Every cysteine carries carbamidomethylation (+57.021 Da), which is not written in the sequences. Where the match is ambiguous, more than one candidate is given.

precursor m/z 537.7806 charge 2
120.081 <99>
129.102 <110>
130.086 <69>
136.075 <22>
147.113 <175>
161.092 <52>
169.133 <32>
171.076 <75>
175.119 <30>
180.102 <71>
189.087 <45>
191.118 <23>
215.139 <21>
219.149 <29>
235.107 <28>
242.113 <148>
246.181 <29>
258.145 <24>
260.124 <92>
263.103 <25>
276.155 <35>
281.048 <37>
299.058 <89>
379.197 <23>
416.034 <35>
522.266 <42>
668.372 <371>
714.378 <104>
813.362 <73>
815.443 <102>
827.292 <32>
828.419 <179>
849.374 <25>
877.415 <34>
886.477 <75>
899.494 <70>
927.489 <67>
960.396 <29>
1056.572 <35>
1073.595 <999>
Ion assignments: 147.113 is y1 +K, 246.181 is y2 +V, 668.372 is y6, 815.443 is y7 +F, 886.477 is y8 +A, 189.087 is b2 +TS, 260.124 is b3 +A, 129.102 is y1-18, 130.086 is y1-17, 171.076 is b2-18, 242.113 is b3-18, 161.092 is a2, 522.266 is PSTHV internal, 120.081 is immonium F
ID: TSAFPSTHVK
Conf.: 0.99
Modifications: none
Elemental formula: C48H75N13O15
Precursor mass error: -3.6 ppm
Bonds covered: 5 of 9
Precursor neutral mass: 1073.547 Da
Order taken from the database: T1-S2, P5-H8

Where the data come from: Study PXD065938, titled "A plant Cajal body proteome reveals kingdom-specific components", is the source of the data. Sample origin: Nicotiana benthamiana. The sample: material: leaf nuclear fractions and isolated Cajal bodies; extract: fluorescence-activated sorted nuclei and particles, crosslink reversed; method: label-free, Orbitrap Exploris 480, top20 HCD; pooled peak list. Digestion: trypsin. Fragment peaks have been charge-reduced to 1+ wherever their charge could be determined.